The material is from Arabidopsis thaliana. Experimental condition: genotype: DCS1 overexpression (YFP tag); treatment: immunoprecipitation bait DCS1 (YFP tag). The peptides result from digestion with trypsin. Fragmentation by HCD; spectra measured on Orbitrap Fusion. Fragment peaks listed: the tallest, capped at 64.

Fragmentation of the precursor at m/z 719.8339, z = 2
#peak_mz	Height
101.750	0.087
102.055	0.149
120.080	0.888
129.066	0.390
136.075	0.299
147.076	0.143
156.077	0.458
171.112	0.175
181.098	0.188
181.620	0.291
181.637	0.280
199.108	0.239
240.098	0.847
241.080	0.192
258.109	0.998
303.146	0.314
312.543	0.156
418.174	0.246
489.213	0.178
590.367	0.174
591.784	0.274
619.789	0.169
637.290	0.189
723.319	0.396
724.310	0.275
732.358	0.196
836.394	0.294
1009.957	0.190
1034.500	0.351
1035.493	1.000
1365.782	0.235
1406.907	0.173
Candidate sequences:
  EQFPTISFADFH, 99%
Mods: none
Formula: C68H91N15O20
Mass error: -2.2 ppm
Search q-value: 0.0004
Neutral mass: 1437.653 Da
Order taken from the database: E1-Q2, P4-T5, S7-F8
What each peak is: a1+ = 102.055 | imm F = 120.080 | y1+ = 156.077 | internal PT-CO = 171.112 | internal PT-H2O = 181.098 | internal PT = 199.108 | b2-H2O+ = 240.098 | b2-NH3+ = 241.080 | b2+ = 258.109 | y2+ = 303.146 | y3+ = 418.174 | y4+ = 489.213 | y6+ = 723.319 | y7+ = 836.394 | y9+ = 1034.500